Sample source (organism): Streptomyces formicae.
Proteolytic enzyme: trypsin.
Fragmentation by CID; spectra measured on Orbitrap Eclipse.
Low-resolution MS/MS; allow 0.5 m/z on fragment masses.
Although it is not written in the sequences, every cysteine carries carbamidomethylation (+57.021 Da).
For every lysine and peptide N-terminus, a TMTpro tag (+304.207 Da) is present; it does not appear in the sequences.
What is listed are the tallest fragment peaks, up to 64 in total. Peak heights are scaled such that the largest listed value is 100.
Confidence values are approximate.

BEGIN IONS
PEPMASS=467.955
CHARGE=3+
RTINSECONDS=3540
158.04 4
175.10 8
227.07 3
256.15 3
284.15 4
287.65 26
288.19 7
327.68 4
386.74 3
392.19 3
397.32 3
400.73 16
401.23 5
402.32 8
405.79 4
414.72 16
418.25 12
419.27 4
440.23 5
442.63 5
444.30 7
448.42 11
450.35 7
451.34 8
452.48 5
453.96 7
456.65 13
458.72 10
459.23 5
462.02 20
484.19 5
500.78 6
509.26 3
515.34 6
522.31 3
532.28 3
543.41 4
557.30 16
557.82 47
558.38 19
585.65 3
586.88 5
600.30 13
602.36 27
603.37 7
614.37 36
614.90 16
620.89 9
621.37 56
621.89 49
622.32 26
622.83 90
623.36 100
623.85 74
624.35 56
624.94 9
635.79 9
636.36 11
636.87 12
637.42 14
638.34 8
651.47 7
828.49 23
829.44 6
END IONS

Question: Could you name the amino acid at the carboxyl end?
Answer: Arginine, R.

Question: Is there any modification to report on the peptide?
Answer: No modifications to list.

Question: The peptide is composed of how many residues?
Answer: 9 residues long.

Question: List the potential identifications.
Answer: LRPESINLR (0.99)

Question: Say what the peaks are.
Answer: 175.10 (y1), 287.65 (b2^2), 288.19 (y2), 400.73 (b4^2), 402.32 (y3), 414.72 (y7^2), 418.25 (b1), 419.27 (b1 isotope), 444.30 (b5^2), 462.02 (p-18^3), 500.78 (b6^2), 515.34 (y4), 557.30 (b2-17), 557.82 (b7^2), 602.36 (y5), 603.37 (y5 isotope), 614.37 (b8^2), 828.49 (y7), 829.44 (y7 isotope)

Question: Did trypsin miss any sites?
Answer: Count: 0.